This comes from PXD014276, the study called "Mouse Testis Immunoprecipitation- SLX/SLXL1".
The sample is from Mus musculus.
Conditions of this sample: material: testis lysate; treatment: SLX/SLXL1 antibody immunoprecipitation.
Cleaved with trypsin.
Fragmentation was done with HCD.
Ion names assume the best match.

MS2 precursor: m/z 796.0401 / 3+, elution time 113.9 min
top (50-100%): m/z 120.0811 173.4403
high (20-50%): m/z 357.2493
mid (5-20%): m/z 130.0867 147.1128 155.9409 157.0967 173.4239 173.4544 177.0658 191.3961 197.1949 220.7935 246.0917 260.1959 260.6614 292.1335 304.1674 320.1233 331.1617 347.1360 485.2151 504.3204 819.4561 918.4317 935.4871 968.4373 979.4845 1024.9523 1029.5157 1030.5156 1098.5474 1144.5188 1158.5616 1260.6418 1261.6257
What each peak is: 147.11 y1 +K | 260.20 y2 +L | 357.25 y3 +P | 504.32 y4 +F | 819.46 y7 +SEV | 979.48 y8 +C(cam) | 968.44 y17(2+) | 157.10 b2 +VG | 304.17 b3 +F | 130.09 y1-17 | 331.16 TQT internal | 120.08 immonium F
Likeliest peptide: VGFFTSDHATQTDC(cam)SEVFPLK (90%)
Modified residues: carbamidomethylation on C14; Elemental formula: C106H156N26O35S; Calculated mass: 2385.0947 Da; Explained intensity: 40%; Source protein: RIKEN cDNA 4921504E06 gene (4921504E06Rik, Q8CET2); Protein's organism: Mus musculus; Neutral mass: 2385.098 Da; Residues the ladder does not order: V1-G2, T5-D13, S15-V17